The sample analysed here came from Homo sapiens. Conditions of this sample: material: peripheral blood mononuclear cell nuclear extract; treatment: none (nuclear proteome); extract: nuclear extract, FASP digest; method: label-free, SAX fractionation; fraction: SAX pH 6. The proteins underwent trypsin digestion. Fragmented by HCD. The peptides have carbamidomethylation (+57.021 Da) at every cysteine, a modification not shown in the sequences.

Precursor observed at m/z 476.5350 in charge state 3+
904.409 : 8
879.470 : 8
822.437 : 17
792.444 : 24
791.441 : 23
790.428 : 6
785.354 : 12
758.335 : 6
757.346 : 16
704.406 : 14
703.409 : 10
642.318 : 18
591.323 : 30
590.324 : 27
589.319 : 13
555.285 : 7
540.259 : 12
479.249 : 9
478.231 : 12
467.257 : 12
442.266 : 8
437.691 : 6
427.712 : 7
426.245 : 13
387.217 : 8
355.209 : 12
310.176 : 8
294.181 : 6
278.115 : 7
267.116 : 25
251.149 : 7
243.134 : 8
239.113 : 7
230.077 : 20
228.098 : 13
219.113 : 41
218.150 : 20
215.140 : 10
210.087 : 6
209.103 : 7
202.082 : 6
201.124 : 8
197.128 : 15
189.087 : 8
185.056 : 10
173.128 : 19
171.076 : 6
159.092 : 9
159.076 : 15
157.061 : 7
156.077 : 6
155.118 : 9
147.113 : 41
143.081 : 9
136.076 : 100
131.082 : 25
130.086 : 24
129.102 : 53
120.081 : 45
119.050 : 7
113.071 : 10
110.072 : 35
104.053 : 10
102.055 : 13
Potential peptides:
1) YMN[+0.9840]NFDSEAHAK (prob. 55%)
2) YMNN[+0.9840]FDSEAHAK (prob. 45%)
Localization is not certain.
Observed mass: 1426.583 Da
Annotated peaks (top candidate):
147.113: y(1)
218.150: y(2)
355.209: y(3)
426.245: y(4)
555.285: y(5)
642.318: y(6)
757.346: y(7)
904.409: y(8)
129.102: y(1)-H2O
130.086: y(1)-NH3
201.124: y(2)-NH3
267.116: a(2)
102.055: immonium E
104.053: immonium M
110.072: immonium H
120.081: immonium F
136.076: immonium Y